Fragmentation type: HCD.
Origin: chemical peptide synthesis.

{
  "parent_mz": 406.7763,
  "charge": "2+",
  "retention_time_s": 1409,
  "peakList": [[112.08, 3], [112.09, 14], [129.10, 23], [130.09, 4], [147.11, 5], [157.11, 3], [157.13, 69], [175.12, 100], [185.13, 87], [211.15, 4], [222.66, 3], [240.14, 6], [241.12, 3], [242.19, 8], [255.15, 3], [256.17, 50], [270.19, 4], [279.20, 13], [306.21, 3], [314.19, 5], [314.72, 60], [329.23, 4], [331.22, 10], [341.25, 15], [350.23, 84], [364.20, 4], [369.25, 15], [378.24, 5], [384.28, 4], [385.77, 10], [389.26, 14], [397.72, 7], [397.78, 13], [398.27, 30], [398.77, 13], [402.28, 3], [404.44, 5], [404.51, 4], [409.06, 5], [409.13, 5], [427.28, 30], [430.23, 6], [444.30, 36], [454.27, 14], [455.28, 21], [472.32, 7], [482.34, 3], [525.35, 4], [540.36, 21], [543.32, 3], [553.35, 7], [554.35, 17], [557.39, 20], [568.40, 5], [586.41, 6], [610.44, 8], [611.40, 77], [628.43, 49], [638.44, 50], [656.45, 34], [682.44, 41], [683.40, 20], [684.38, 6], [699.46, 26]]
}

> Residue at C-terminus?
R (arginine).

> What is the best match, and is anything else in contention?
LAAILRR
Probability: 99%
Could also be: none in contention

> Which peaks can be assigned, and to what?
112.09,R-NH3 immonium
157.11,y1-H2O
157.13,a2
175.12,y1
185.13,b2
256.17,b3
279.20,y4++
306.21,y5-NH3++
314.19,y2-NH3
314.72,y5++
331.22,y2
341.25,a4
350.23,y6++
369.25,b4
427.28,y3-NH3
444.30,y3
482.34,b5
540.36,y4-NH3
557.39,y4
610.44,a6
611.40,y5-NH3
628.43,y5
638.44,b6
682.44,y6-NH3
699.46,y6

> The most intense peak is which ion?
m/z 175.12: y1, the last residue (R), charge 1+.

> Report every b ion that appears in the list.
b2, b3, b4, b5 and b6.